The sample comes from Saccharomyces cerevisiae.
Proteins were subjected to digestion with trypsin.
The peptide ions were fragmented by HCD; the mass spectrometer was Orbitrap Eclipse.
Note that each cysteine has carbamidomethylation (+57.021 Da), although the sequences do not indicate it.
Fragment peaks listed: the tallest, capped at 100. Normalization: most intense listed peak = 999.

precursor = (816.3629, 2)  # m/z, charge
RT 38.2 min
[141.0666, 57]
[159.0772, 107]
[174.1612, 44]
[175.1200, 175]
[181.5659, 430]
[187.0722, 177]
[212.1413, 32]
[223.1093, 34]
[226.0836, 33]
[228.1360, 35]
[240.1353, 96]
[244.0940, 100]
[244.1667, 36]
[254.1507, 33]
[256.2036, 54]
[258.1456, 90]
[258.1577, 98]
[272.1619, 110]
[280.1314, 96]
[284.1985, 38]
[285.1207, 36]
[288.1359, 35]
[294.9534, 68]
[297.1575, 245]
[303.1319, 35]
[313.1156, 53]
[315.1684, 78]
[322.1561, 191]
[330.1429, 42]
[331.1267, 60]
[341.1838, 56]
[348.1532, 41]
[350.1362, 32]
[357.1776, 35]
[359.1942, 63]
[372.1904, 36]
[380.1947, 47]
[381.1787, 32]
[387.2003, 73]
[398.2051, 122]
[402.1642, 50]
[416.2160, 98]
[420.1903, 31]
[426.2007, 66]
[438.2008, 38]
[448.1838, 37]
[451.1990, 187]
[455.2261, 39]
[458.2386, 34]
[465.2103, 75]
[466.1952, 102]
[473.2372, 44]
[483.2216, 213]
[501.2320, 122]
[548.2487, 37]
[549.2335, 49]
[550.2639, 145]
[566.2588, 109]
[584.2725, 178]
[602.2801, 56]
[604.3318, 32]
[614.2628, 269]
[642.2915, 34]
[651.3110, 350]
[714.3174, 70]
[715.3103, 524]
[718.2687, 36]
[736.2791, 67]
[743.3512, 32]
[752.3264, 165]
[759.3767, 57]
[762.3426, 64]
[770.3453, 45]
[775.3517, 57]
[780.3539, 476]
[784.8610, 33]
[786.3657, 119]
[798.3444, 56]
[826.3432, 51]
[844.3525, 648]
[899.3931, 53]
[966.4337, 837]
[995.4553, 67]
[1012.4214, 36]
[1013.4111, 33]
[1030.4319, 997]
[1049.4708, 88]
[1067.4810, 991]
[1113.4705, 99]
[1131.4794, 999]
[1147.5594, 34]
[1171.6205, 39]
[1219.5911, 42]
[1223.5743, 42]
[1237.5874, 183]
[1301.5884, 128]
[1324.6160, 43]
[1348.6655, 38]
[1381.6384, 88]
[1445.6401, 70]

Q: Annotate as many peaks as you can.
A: 175.1200 -> y1 +R, 322.1561 -> y2 +M(+15.99), 451.1990 -> y3 +E, 614.2628 -> y4 +Y, 715.3103 -> y5 +T, 844.3525 -> y6 +E, 1030.4319 -> y7 +W, 1131.4794 -> y8 +T, 1301.5884 -> y9 +K(+42.01), 1445.6401 -> y11 +GS, 187.0722 -> b2 +GE, 244.0940 -> b3 +G, 331.1267 -> b4 +S, 501.2320 -> b5 +K(+42.01), 602.2801 -> b6 +T, 258.1577 -> y2-CH4SO, 387.2003 -> y3-CH4SO, 550.2639 -> y4-CH4SO, 651.3110 -> y5-CH4SO, 780.3539 -> y6-CH4SO, 826.3432 -> y6-H2O, 966.4337 -> y7-CH4SO, 1012.4214 -> y7-H2O, 1013.4111 -> y7-NH3, 1067.4810 -> y8-CH4SO, 1113.4705 -> y8-H2O, 1237.5874 -> y9-CH4SO, 642.2915 -> y9-H2O^2+, 1324.6160 -> y10-CH4SO, 1381.6384 -> y11-CH4SO, 714.3174 -> y11-H2O^2+, 226.0836 -> b3-H2O, 313.1156 -> b4-H2O, 483.2216 -> b5-H2O, 584.2725 -> b6-H2O, 770.3453 -> b7-H2O, 899.3931 -> b8-H2O, 159.0772 -> a2, 303.1319 -> a4, 473.2372 -> a5, 240.1353 -> int SK(+42.01)-H2O, 244.1667 -> int K(+42.01)T-CO, 254.1507 -> int K(+42.01)T-H2O, 258.1456 -> int SK(+42.01), 272.1619 -> int K(+42.01)T, 288.1359 -> int TW, 297.1575 -> int GSK(+42.01)-H2O, 315.1684 -> int GSK(+42.01), 341.1838 -> int SK(+42.01)T-H2O, 359.1942 -> int SK(+42.01)T, 416.2160 -> int GSK(+42.01)T, 458.2386 -> int K(+42.01)TW

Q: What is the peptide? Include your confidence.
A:
1) GEGSK(+42.01)TWETYEM(+15.99)R: probable, 90%

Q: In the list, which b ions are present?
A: b2, b3, b4, b5 and b6.

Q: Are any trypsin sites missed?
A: No site was missed.

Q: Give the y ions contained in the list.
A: y1, y2, y3, y4, y5, y6, y7, y8, y9 and y11.